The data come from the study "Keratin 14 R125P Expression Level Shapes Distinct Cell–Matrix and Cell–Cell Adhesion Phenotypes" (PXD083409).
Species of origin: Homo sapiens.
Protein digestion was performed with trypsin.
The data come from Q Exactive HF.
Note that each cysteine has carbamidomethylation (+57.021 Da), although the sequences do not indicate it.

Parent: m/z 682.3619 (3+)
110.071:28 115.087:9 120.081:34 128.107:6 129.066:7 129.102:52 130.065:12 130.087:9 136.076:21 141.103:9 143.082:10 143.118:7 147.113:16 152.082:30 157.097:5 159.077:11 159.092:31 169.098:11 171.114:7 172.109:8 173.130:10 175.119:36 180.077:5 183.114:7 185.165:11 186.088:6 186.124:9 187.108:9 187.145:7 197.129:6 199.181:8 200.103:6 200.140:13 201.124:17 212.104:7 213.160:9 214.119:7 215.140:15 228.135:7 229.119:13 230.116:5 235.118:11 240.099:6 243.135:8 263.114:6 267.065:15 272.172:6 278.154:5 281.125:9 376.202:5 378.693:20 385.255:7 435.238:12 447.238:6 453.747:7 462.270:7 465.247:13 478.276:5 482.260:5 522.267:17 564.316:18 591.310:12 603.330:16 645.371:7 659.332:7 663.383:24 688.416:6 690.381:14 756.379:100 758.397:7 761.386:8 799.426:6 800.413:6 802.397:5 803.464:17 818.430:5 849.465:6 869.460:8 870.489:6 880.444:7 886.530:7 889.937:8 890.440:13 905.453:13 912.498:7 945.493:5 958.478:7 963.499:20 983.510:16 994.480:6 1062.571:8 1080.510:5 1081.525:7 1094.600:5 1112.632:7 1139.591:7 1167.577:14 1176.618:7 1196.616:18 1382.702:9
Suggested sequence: [Acetyl]-HTIAVVWGGVNIPHSPYR (80%)
Observed mass: 2044.064 Da
Labelled peaks: 175.119: y1; 435.238: y3; 522.267: y4; 659.332: y5; 756.379: y6; 378.693: y6 2+; 869.460: y7; 983.510: y8; 1139.591: y10; 1196.616: y11; 1382.702: y12; 180.077: b1; 281.125: b2; 465.247: b4; 564.316: b5; 663.383: b6; 849.465: b7; 453.747: b8 2+; 963.499: b9; 482.260: b9 2+; 1062.571: b10; 1176.618: b11; 263.114: b2-H2O; 376.202: b3-H2O; 447.238: b4-H2O; 645.371: b6-H2O; 945.493: b9-H2O; 152.082: a1; 129.102: GV-CO internal; 143.118: AV-CO internal; 157.097: GV internal; 171.114: AV internal; 186.124: VN-CO internal; 187.145: TI-CO internal; 197.129: TI-H2O internal; 200.140: NI-CO internal; 214.119: VN internal; 215.140: TI internal; 228.135: NI internal; 235.118: PH internal; 110.071: imm. H; 136.076: imm. Y; 159.092: imm. W